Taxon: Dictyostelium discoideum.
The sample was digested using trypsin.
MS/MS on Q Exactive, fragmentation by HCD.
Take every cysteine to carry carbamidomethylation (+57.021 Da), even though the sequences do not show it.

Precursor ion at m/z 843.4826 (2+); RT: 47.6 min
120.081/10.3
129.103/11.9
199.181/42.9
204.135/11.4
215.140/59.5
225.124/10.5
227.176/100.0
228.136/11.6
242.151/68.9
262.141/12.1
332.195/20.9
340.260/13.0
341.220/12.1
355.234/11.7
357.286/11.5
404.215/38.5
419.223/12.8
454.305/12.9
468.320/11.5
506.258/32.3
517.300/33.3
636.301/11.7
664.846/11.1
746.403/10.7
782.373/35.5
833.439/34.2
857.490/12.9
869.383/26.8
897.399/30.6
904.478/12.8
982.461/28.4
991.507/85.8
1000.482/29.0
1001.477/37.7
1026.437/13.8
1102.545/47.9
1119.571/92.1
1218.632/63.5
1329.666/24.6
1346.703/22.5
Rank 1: LLLQVQSASTQIAADK
Posterior probability: 99%
PTMs: none; Chemical formula: C73H128N20O25; Calculated mass: 1684.9359 Da; Error: +8.7 ppm; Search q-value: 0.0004; From protein: Mitochondrial substrate carrier family protein ancA (ancA, O97470); Neutral mass: 1684.951 Da; Stretches of unproven order: T10-Q11, D15-K16
Assignments: y_2 262.141, y_4 404.215, y_5 517.300, y_7 746.403, y_8 833.439, y_9 904.478, y_10 991.507, y_11 1119.571, y_12 1218.632, y_13 1346.703, b_2 227.176, b_3 340.260, b_4 468.320, y_1-H2O 129.103, y_11-NH3 1102.545, y_13-NH3 1329.666, y_13-H2O++ 664.846, a_2 199.181, internal QV 228.136, internal LQ 242.151, internal LQV 341.220, internal LLQ 355.234, internal LLQV 454.305